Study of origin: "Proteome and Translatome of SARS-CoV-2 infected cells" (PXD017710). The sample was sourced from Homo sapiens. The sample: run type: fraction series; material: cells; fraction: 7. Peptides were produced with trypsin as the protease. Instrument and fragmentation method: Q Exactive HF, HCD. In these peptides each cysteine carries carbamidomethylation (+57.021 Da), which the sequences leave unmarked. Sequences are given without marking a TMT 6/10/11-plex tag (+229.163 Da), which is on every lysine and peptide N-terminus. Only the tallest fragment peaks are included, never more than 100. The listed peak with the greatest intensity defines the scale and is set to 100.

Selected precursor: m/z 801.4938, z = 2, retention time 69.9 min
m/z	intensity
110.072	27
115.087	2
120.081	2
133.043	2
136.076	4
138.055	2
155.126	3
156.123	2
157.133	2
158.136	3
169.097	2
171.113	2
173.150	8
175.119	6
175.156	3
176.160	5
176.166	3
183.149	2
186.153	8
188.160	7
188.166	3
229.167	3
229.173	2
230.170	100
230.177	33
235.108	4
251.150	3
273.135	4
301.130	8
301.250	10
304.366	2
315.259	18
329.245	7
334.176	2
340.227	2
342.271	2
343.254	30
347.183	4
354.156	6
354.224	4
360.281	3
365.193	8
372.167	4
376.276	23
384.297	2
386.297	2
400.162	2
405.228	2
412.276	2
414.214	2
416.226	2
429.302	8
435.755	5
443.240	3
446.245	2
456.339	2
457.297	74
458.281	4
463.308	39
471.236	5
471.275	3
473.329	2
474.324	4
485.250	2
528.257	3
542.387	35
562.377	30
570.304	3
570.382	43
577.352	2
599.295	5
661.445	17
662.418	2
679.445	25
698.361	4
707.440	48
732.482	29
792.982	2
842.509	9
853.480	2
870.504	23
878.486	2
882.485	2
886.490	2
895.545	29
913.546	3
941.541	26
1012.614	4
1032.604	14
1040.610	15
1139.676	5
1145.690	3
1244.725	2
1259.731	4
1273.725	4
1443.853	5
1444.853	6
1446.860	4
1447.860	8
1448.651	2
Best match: LNLHYAVVSK (confident, 99%)
Modified residues: only the fixed ones
Theoretical neutral mass: 1600.9707 Da
Precursor error: +1.5 ppm
Explained intensity: 77%
Observed mass: 1600.973 Da
Stretches of unproven order: none
Matched peaks: [(376.276, "y1"), (463.308, "y2"), (562.377, "y3"), (661.445, "y4"), (732.482, "y5"), (895.545, "y6"), (1032.604, "y7"), (1145.690, "y8"), (1259.731, "y9"), (343.254, "b1"), (457.297, "b2"), (570.382, "b3"), (707.440, "b4"), (870.504, "b5"), (435.755, "b5++"), (941.541, "b6"), (471.275, "b6++"), (1040.610, "b7"), (1139.676, "b8"), (853.480, "b5-NH3"), (315.259, "a1"), (429.302, "a2"), (542.387, "a3"), (679.445, "a4"), (842.509, "a5"), (913.546, "a6"), (1012.614, "a7"), (792.982, "parent-NH3++"), (171.113, "int. AV"), (235.108, "int. YA"), (251.150, "int. LH"), (273.135, "int. HY-CO"), (301.130, "int. HY"), (334.176, "int. YAV"), (365.193, "int. NLH"), (372.167, "int. HYA"), (414.214, "int. LHY"), (471.236, "int. HYAV"), (485.250, "int. LHYA"), (528.257, "int. NLHY"), (110.072, "immonium H"), (136.076, "immonium Y"), (230.170, "cleaved tag")]